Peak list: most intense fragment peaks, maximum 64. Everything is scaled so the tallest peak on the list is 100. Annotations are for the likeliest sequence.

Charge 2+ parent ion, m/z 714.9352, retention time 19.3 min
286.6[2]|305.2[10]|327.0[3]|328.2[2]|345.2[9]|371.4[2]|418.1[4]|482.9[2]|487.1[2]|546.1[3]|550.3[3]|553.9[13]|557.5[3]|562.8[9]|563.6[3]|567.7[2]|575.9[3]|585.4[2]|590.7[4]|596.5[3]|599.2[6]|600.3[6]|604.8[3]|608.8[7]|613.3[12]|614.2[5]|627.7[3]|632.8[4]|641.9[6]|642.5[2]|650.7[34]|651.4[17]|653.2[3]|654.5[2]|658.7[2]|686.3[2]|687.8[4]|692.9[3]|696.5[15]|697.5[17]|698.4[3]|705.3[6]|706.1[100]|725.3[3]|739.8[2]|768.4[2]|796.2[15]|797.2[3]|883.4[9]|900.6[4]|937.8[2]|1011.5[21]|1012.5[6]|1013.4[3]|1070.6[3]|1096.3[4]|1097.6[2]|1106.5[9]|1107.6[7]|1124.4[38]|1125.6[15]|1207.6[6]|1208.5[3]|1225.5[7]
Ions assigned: 305.2 y3 | 418.1 y4 | 546.1 y5 | 608.8 y11^2+ | 327.0 b3 | 725.3 b6 | 796.2 b7 | 883.4 b8 | 1011.5 b9 | 1124.4 b10 | 562.8 b10^2+ | 1225.5 b11 | 613.3 b11^2+ | 686.3 y7-18 | 1106.5 b10-18 | 1207.6 b11-18 | 768.4 a7 | 706.1 p-18^2+ | 797.2 b7 isotope | 1012.5 b9 isotope
Leading candidate: IVNIREASKITGK
Confidence: high, 99%
Modified residues: none; Elemental formula: C62H113N19O19; Calculated monoisotopic mass: 1427.8460 Da; Precursor error: +6.9 ppm; Share of listed intensity explained: 53%; Bonds covered: 8 of 12; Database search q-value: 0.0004; Protein: Pyruvate kinase (C8U37_10753, A0A2T5ILI6); Location: 47-59; Neutral mass: 1427.856 Da

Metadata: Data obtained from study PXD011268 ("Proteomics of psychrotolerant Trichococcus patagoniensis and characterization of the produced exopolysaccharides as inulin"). Biological source: Trichococcus patagoniensis. Sample details: strain: DSM 18806T; material: cells; treatment: growth at 0 °C; extract: French press lysate, in-gel tryptic digest; fraction: gel slice b. The digest was prepared with trypsin. Note that the data were acquired on LTQ Orbitrap with CID fragmentation. The fragment scans are low resolution (about ±0.5 m/z).